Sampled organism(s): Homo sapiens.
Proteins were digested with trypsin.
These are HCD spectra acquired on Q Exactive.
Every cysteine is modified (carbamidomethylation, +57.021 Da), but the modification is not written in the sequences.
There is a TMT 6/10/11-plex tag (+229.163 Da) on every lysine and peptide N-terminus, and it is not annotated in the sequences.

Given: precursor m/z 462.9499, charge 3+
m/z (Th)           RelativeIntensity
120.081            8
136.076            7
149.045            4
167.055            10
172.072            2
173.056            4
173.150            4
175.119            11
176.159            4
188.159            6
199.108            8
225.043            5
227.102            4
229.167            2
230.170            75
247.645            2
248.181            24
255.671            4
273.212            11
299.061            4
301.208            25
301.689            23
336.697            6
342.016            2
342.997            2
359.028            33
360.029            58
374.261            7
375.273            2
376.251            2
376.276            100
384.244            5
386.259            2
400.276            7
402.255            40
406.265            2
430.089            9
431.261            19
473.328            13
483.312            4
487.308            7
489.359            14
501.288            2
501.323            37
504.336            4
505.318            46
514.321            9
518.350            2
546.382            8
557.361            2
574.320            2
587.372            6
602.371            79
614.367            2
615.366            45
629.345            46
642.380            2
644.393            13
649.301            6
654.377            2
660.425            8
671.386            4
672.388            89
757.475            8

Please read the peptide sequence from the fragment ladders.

The 3+ precursor ion, m/z 462.9499, has neutral mass 1385.828 Da.

y ions: C-terminus first, starting mass water plus a proton (19.018):
y1 376.276: +357.258 = K(+229.16)
y2 505.318: +129.042 = E
y3 602.371: +97.053 = P
The last y ion falls 784.46 short of MH+, which corresponds to residues not identified by this step

b series, reading in from the N-terminus, initial value a proton (1.007):
b1 301.208: +300.201 = A with the terminal +229.16
b2 402.255: +101.047 = T
b3 501.323: +99.068 = V
b4 615.366: +114.043 = N
b5 672.388: +57.022 = G

b 672.388 plus y 602.371 differs from the neutral mass plus two protons by 113.08 = L/I

Peptide matched to the spectrum: ATVNGLPEK, computed mass 1385.828 Da. The steps do not tell L from I, so the letters chosen there are not shown by the ladders.

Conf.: 99%
Fragment assignments: 172.072: int. NG | 199.108: int. PE-CO | 227.102: int. PE | 230.170: cleaved tag | 273.212: a1 | 301.208: b1 | 301.689: y3++ | 374.261: a2 | 376.276: y1 | 384.244: b2-H2O | 402.255: b2 | 473.328: a3 | 483.312: b3-H2O | 487.308: y2-H2O | 501.323: b3 | 505.318: y2 | 587.372: a4 | 602.371: y3 | 615.366: b4 | 644.393: a5 | 654.377: b5-H2O | 672.388: b5